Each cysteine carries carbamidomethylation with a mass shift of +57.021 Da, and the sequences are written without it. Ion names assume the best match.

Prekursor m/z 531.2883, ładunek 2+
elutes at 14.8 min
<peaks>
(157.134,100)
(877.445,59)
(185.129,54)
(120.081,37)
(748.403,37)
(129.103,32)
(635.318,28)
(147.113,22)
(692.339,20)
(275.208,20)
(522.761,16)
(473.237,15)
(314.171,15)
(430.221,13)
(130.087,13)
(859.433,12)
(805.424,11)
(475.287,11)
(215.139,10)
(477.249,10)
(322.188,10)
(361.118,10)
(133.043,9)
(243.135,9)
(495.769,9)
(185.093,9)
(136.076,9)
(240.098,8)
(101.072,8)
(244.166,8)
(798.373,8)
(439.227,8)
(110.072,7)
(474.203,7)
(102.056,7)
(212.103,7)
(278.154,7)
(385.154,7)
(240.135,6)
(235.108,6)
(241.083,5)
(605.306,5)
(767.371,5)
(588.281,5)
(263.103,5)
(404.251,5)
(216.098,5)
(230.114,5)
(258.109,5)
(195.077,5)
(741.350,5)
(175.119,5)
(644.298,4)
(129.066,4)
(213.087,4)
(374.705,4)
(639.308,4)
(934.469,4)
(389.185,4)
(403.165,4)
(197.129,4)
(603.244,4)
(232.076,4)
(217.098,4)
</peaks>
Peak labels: 147.11 is y1 +K; 275.21 is y2 +K; 404.25 is y3 +E; 475.29 is y4 +A; 635.32 is y5 +C; 748.40 is y6 +L; 374.71 is y6++; 877.45 is y7 +E; 439.23 is y7++; 495.77 is y8++ +L; 185.13 is b2 +AL; 314.17 is b3 +E; 129.10 is y1-H2O; 130.09 is y1-NH3; 859.43 is y7-H2O; 430.22 is y7-H2O++; 157.13 is a2; 215.14 is internal LE-CO; 232.08 is internal CA; 243.14 is internal LE; 361.12 is internal CAE; 385.15 is internal ELC-H2O; 403.17 is internal ELC; 474.20 is internal ELCA; 102.06 is Imm-E; 133.04 is Imm-C(cam)
Top hit: ALELCAEKK (almost certain, 99%)
Mods: only the fixed ones
Chemical formula: C45H80N12O15S
Calculated mass: 1060.5587 Da
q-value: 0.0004
Protein: Tubulin polymerization-promoting protein family member 2-like (LOC116298759, A0A6P8I5G1)
Position in protein: 75-83
Measured neutral mass: 1060.562 Da
Stretches of unproven order: none

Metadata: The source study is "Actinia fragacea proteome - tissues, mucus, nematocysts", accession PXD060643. In terms of species, the sample is from Actinia fragacea. Experimental condition: extract: SDT buffer protein extract, trypsin digest. Enzymatic digestion was performed using trypsin. Instrument = Q Exactive HF; fragmentation = HCD.